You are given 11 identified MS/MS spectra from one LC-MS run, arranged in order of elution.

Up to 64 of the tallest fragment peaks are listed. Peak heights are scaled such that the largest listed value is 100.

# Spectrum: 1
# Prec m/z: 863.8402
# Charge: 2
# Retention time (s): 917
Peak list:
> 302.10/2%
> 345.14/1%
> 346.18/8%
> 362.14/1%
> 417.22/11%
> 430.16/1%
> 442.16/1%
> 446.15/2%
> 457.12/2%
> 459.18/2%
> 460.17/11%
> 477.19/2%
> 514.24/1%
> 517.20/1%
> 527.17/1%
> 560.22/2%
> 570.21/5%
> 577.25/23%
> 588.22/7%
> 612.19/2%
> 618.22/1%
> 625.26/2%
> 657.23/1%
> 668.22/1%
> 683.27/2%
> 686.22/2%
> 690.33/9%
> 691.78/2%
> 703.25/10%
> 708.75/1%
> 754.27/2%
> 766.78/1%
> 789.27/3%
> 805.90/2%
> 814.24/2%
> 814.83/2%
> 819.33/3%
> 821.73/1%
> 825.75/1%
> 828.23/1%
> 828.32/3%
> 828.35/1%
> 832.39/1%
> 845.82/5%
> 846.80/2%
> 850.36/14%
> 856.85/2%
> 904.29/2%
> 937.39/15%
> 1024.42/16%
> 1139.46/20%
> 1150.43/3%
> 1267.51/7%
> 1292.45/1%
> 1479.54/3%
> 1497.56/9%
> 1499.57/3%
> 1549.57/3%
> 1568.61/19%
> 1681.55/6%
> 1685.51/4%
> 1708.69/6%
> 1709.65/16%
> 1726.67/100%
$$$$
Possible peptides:
1. ASADDQDSSC(+57.02)LC(+57.02)ANGR, 0.99
Chemical formula: C63H103N23O30S2 | Calculated mass: 1725.6683 Da
Peak identities: 346.18 is y3, 417.22 is y4, 577.25 is y5, 690.33 is y6, 850.36 is y7, 937.39 is y8, 1024.42 is y9, 1139.46 is y10, 1267.51 is y11, 691.78 is y12 2+, 1497.56 is y13, 1568.61 is y14, 828.32 is y15 2+, 345.14 is b4, 460.17 is b5, 588.22 is b6, 703.25 is b7, 1150.43 is b11, 560.22 is y5-NH3, 625.26 is y11-H2O 2+, 1479.54 is y13-H2O, 442.16 is b5-H2O, 570.21 is b6-H2O, 686.22 is b7-NH3, 1292.45 is b12-H2O, 1726.67 is parent, 302.10 is ADD internal, 430.16 is ADDQ internal, 446.15 is DQDS internal

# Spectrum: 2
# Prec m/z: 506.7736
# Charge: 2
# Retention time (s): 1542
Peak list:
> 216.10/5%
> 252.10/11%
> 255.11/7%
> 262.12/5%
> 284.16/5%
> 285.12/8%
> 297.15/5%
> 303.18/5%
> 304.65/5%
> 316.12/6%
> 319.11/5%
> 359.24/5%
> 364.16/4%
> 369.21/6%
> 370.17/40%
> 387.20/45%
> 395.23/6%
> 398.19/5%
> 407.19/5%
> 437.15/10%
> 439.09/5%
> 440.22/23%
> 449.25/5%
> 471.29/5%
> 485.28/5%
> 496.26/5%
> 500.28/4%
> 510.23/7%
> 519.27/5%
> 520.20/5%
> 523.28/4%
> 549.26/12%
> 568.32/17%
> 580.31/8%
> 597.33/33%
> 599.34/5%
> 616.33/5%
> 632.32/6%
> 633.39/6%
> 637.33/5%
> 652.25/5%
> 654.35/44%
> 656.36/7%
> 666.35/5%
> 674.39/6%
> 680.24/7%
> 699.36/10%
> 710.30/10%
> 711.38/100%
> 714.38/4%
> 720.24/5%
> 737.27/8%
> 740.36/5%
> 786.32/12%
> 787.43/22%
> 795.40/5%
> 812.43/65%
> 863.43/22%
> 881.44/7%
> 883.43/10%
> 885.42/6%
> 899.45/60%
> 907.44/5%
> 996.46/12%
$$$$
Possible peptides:
1. LSTGGPLPDR, 0.99
Chemical formula: C43H73N13O15 | Calculated mass: 1011.5349 Da | Protein: Elastase 3 like (ela3l, A0A6P6KBB2)
Peak identities: 387.20 is y3, 500.28 is y4, 597.33 is y5, 654.35 is y6, 711.38 is y7, 812.43 is y8, 899.45 is y9, 370.17 is y3-NH3, 580.31 is y5-NH3, 637.33 is y6-NH3, 795.40 is y8-NH3, 881.44 is y9-H2O, 284.16 is b3-H2O, 216.10 is TGG internal

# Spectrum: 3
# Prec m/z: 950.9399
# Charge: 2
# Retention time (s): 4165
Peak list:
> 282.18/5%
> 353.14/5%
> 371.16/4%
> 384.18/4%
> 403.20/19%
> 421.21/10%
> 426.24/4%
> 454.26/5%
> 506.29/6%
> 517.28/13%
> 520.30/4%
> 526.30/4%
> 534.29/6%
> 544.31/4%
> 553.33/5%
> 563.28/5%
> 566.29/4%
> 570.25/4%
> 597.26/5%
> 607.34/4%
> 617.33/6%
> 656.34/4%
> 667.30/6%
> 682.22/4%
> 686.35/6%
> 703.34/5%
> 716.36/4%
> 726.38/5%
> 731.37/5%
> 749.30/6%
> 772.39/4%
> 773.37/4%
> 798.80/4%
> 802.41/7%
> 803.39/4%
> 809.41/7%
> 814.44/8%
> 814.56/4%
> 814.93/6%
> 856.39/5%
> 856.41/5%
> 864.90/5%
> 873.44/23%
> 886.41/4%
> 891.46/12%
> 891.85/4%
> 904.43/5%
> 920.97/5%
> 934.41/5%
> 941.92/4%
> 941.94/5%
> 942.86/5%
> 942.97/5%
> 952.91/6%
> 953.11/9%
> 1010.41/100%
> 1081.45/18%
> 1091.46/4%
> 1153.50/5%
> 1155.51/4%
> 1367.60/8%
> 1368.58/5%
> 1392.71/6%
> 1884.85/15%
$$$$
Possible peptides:
1. ATFTLTNAAPMDAC(+57.02)FNR, 0.90
Chemical formula: C81H125N23O26S2 | Calculated mass: 1899.8608 Da
Peak identities: 667.30 is y5, 1010.41 is y8, 1081.45 is y9, 1367.60 is y12, 864.90 is y15 2+, 421.21 is b4, 534.29 is b5, 891.46 is b9, 856.39 is y15-NH3 2+, 403.20 is b4-H2O, 617.33 is b6-H2O, 731.37 is b7-H2O, 802.41 is b8-H2O, 803.39 is b8-NH3, 873.44 is b9-H2O, 941.94 is parent-H2O 2+

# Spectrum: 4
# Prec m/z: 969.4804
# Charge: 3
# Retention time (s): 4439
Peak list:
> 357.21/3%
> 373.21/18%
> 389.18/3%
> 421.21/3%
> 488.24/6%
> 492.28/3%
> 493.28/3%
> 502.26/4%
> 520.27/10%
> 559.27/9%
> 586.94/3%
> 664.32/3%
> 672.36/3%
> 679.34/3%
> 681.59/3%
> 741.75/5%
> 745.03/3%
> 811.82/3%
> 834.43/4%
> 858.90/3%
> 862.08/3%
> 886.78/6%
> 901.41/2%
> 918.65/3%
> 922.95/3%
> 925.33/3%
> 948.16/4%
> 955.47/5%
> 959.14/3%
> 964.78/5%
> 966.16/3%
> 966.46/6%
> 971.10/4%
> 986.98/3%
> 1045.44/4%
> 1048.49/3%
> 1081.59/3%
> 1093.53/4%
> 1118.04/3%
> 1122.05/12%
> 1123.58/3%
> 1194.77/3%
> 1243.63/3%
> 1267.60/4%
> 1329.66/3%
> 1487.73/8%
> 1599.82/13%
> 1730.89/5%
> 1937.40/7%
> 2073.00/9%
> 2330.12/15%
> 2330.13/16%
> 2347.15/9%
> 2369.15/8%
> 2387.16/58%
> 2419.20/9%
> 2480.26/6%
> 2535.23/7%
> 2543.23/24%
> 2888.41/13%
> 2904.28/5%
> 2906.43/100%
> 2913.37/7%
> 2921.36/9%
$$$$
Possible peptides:
1. YSIGVGSGILDKPEAIEEM(+15.99)TQIADPEK, 0.99
Chemical formula: C126H204N30O46S | Calculated mass: 2905.4267 Da | Protein: Integrin alpha-E-like isoform X1 (LOC113058340, A0A6P6LEU3)
Peak identities: 373.21 is y3, 488.24 is y4, 559.27 is y5, 1048.49 is y9, 858.90 is y15 2+, 922.95 is y16 2+, 2073.00 is y18, 1093.53 is y19 2+, 1122.05 is y20 2+, 2330.13 is y21, 2387.16 is y22, 1243.63 is y23 2+, 2543.23 is y24, 421.21 is b4, 520.27 is b5, 664.32 is b7, 834.43 is b9, 1118.04 is b21 2+, 2419.20 is b23, 1267.60 is b24 2+, 2369.15 is y22-H2O, 502.26 is b5-H2O, 492.28 is a5, 2906.43 is parent, 357.21 is LDK internal

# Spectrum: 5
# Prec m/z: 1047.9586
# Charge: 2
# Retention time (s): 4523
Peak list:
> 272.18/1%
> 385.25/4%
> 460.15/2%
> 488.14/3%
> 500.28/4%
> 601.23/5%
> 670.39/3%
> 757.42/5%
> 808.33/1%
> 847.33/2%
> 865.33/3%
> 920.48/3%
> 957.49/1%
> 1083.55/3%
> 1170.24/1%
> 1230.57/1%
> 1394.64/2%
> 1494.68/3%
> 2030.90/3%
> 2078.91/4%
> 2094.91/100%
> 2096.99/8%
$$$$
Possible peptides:
1. DPDC(+57.02)ITYM(+15.99)YYSAVDPIR, 0.99
Chemical formula: C92H135N21O31S2 | Calculated mass: 2093.9074 Da | Protein: ferroxidase (cp, A0A6P6J1W4)
Peak identities: 385.25 is y3, 500.28 is y4, 670.39 is y6, 757.42 is y7, 920.48 is y8, 1083.55 is y9, 1230.57 is y10, 1494.68 is y12, 488.14 is b4, 601.23 is b5, 865.33 is b7, 847.33 is b7-H2O, 460.15 is a4, 2094.91 is parent

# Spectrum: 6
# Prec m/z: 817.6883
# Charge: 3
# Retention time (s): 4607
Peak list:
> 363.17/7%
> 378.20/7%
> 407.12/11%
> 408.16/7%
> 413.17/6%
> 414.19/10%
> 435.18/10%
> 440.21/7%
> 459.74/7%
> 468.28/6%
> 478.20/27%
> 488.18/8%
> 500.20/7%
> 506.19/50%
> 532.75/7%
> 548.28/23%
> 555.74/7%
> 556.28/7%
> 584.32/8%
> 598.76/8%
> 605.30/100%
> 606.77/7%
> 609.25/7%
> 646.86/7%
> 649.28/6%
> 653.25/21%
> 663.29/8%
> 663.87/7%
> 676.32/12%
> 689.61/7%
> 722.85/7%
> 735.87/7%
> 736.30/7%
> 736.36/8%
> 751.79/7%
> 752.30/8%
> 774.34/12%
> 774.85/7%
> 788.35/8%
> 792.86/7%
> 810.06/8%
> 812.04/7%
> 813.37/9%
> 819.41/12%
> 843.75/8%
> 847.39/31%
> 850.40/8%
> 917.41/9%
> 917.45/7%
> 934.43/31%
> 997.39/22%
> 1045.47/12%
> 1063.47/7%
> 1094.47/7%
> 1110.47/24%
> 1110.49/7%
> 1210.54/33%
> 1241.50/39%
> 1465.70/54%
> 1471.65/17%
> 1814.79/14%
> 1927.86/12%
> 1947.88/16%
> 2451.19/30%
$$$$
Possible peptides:
1. DSM(+15.99)GVFTDAGLMFESNGAGGTNTR, 0.90
Chemical formula: C100H155N29O39S2 | Calculated mass: 2450.0478 Da | Protein: Complement C3 (Q9YIB0)
Peak identities: 548.28 is y5, 605.30 is y6, 847.39 is y9, 934.43 is y10, 1063.47 is y11, 1210.54 is y12, 407.12 is b4, 506.19 is b5, 653.25 is b6, 997.39 is b10, 1110.47 is b11, 1241.50 is b12, 917.41 is y10-NH3, 1045.47 is y11-H2O, 1927.86 is y19-H2O, 488.18 is b5-H2O, 736.30 is b7-H2O, 478.20 is a5, 408.16 is MFE internal, 435.18 is FTDA internal

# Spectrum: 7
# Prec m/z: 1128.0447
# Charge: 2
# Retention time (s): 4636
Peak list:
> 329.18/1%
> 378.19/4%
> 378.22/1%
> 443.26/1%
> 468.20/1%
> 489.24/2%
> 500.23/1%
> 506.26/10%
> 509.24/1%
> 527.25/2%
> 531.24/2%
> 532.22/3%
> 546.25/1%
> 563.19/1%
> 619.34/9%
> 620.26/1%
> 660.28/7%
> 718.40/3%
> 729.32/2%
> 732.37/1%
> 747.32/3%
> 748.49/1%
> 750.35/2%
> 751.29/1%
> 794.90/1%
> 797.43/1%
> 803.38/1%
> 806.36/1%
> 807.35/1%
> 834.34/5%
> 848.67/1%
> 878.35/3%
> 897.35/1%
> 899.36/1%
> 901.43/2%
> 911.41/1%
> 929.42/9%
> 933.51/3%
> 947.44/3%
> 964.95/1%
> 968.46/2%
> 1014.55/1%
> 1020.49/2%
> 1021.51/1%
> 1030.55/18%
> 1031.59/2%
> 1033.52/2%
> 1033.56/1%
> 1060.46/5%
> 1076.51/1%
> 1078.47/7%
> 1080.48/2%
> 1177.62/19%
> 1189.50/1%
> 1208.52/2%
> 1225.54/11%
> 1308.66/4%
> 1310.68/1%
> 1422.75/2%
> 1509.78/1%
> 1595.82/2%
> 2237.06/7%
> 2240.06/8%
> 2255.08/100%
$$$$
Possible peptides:
1. GSALSEDSSLMFPTNVIQGSSK, 0.99
Chemical formula: C95H155N25O36S | Calculated mass: 2254.0787 Da | Protein: Alpha-2-macroglobulin-like (LOC113057408, A0A6P6LA25)
Peak identities: 378.19 is y4, 506.26 is y5, 619.34 is y6, 718.40 is y7, 933.51 is y9, 1030.55 is y10, 1177.62 is y11, 1308.66 is y12, 1595.82 is y15, 1020.49 is y19 2+, 329.18 is b4, 660.28 is b7, 747.32 is b8, 834.34 is b9, 947.44 is b10, 1078.47 is b11, 1225.54 is b12, 489.24 is y5-NH3, 527.25 is b6-H2O, 929.42 is b10-H2O, 1060.46 is b11-H2O, 2255.08 is parent

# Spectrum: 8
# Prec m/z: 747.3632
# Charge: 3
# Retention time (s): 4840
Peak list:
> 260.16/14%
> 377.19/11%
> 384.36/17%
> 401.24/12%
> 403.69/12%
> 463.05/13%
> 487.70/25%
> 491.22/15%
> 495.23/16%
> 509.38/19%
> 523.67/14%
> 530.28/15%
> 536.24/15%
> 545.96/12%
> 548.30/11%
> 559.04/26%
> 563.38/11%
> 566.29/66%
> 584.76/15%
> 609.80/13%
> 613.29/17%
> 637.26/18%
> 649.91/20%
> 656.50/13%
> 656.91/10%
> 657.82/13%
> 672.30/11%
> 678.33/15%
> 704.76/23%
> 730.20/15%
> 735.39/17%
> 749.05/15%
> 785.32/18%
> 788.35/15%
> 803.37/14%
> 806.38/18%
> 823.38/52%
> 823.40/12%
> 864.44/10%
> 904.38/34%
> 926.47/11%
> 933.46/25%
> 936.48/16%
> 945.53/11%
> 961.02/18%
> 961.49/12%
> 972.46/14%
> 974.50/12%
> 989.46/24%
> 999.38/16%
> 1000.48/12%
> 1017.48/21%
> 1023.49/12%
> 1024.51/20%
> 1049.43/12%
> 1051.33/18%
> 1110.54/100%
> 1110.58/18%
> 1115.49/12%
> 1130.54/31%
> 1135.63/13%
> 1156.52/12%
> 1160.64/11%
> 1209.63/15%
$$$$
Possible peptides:
1. FQTSHSDTILSSLEQYVER, 0.90
Chemical formula: C97H150N26O35 | Calculated mass: 2239.0757 Da | Protein: Endoplasmin (LOC113048316, A0A6P6K136)
Peak identities: 566.29 is y4, 936.48 is y7, 1110.54 is y9, 904.38 is b8, 1130.54 is b10, 403.69 is y6-NH3 2+, 785.32 is b7-H2O, 401.24 is ILSS internal

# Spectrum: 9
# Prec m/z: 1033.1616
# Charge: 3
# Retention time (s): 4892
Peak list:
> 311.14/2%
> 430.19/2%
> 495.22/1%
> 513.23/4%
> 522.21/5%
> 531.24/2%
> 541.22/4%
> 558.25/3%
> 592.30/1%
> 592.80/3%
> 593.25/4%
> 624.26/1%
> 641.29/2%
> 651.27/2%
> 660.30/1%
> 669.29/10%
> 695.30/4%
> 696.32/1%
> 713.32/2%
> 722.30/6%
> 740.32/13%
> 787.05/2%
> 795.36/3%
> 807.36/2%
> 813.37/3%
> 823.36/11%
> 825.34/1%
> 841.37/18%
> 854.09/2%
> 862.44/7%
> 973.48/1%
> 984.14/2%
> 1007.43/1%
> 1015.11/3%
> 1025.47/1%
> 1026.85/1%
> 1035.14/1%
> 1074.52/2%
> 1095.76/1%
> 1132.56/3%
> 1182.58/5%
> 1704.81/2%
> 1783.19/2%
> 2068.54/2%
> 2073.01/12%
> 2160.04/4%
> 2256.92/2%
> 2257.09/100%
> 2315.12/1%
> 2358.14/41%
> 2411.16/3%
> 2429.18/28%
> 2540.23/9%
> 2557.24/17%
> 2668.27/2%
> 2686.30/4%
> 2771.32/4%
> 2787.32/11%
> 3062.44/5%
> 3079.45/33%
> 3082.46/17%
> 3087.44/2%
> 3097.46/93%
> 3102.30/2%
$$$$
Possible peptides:
1. FYTEQATPSPC(+57.02)LFSLATPSHPQDFSLR, 0.90
Chemical formula: C140H205N35O43S | Calculated mass: 3096.4651 Da
Peak identities: 862.44 is y7, 592.30 is y10 2+, 2073.01 is y18, 2160.04 is y19, 2257.09 is y20, 2358.14 is y21, 2429.18 is y22, 2557.24 is y23, 2686.30 is y24, 2787.32 is y25, 984.14 is y26 3+, 311.14 is b2, 541.22 is b4, 669.29 is b5, 740.32 is b6, 841.37 is b7, 2411.16 is y22-H2O, 2540.23 is y23-NH3, 2668.27 is y24-H2O, 651.27 is b5-H2O, 722.30 is b6-H2O, 823.36 is b7-H2O, 1007.43 is b9-H2O, 641.29 is a5, 813.37 is a7, 3097.46 is parent, 430.19 is TEQA internal

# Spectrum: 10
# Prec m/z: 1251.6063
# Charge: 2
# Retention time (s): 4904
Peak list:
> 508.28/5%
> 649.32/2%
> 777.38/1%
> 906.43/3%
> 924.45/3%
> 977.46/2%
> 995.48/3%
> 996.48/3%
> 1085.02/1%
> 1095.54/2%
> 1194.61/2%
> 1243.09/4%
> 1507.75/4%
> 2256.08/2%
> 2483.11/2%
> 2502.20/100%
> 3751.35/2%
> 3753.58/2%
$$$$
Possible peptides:
1. FVSISDQFAPTDVGSDSQIFVSR, 0.90
Chemical formula: C111H168N28O38 | Calculated mass: 2501.2074 Da | Protein: Rab GDP dissociation inhibitor (LOC113067954, A0A6P6MJN0)
Peak identities: 508.28 is y4, 1095.54 is y10, 1194.61 is y11, 1507.75 is y14, 1085.02 is y20 2+, 2256.08 is y21, 649.32 is b6, 777.38 is b7, 924.45 is b8, 995.48 is b9, 906.43 is b8-H2O, 977.46 is b9-H2O, 1243.09 is parent-NH3 2+, 2502.20 is parent, 996.48 is b9 13C

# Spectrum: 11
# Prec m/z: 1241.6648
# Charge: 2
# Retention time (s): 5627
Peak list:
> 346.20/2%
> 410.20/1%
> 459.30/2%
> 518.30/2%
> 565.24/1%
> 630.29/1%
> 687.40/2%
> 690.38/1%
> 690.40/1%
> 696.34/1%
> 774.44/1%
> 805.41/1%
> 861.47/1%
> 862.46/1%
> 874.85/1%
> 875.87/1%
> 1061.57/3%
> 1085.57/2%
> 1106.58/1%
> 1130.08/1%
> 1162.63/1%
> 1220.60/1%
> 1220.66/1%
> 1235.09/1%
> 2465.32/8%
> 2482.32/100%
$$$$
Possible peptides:
1. LLSGFTADTSLLTTSISSEVLAQK, 0.90
Chemical formula: C109H184N26O39 | Calculated mass: 2481.3214 Da | Protein: Alpha-2-macroglobulin-like isoform X1 (LOC113115114, A0A6P6R097)
Peak identities: 346.20 is y3, 459.30 is y4, 687.40 is y6, 774.44 is y7, 861.47 is y8, 1061.57 is y10, 1162.63 is y11, 518.30 is b5, 690.38 is b7, 805.41 is b8, 1106.58 is b11, 2482.32 is parent

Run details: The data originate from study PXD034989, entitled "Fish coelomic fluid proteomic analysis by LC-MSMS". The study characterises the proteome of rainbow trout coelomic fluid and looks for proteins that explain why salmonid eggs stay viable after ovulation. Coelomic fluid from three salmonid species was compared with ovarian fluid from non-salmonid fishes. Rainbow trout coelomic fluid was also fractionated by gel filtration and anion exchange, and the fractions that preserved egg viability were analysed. Enzymatic digestion was performed using trypsin. Spectra from timsTOF Pro.